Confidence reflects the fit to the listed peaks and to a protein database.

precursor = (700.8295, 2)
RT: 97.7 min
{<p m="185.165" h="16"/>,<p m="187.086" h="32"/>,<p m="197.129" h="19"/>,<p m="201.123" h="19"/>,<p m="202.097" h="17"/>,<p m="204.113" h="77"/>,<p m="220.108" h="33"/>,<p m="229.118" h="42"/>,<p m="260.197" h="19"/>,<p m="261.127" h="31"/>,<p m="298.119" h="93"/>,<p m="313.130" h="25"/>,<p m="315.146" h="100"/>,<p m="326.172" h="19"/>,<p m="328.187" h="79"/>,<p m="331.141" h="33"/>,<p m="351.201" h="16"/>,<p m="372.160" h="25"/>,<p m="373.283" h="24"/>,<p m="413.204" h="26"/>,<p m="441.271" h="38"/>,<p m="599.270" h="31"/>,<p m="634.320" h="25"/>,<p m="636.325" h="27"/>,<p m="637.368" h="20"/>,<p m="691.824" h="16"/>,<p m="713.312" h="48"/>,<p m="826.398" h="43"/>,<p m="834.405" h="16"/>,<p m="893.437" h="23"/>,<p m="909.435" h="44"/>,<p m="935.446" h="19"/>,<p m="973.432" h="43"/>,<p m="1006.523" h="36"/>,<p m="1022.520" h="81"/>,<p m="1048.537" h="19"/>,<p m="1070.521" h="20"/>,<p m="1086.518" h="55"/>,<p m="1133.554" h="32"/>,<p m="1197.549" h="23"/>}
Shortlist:
* WQIM[Dioxidation]INGESYK, probability 0.35
Measured neutral mass: 1399.644 Da
Identified fragments: 315.15 b2, 298.12 b2-NH3, 1086.52 y9, 973.43 y8, 599.27 y10-NH3 2+, 1197.55 y10-NH3, 691.82 prec-H2O 2+

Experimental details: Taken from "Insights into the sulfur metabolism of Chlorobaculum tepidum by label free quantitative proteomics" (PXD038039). Origin (species): Chlorobaculum tepidum TLS. Recorded for this sample: material: whole cell lysate; time: 20 hours post incubation. Enzyme used for proteolysis: trypsin. Method used for fragmentation: HCD.